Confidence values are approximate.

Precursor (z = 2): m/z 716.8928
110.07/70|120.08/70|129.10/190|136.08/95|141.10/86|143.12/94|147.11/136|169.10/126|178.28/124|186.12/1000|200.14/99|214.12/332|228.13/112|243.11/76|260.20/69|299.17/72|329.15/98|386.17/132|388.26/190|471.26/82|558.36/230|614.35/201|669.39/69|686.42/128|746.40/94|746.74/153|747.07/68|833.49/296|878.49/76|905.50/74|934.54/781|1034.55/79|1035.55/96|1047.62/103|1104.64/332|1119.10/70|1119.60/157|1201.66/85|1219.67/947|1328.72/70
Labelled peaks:
120.08  imm. F
129.10  y_1-H2O
147.11  y_1
186.12  a_2
214.12  b_2
228.13  internal-GLG
260.20  y_2
299.17  internal-QGL
329.15  b_3
386.17  b_4
388.26  y_4
558.36  y_6
669.39  y_7-NH3
686.42  y_7
833.49  y_8
934.54  y_9
1047.62  y_10
1104.64  y_11
1201.66  y_12-H2O
1219.67  y_12
Likeliest peptide: NVDGLTFQGLGALK
Confidence: 99%
Modifications: none | Formula: C64H105N17O20 | Theoretical neutral mass: 1431.7722 Da | Backbone bonds with an ion: 10 of 13 | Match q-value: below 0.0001 | Protein's organism: Homo sapiens | Observed mass: 1431.771 Da | Order not shown by the fragments: N1-V2, G9-L10, G11-A12

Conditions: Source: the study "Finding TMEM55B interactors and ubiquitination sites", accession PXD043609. The sample was obtained from Homo sapiens. The digest was prepared with trypsin. The instrument in this experiment was Orbitrap Fusion Lumos; ions were fragmented by HCD.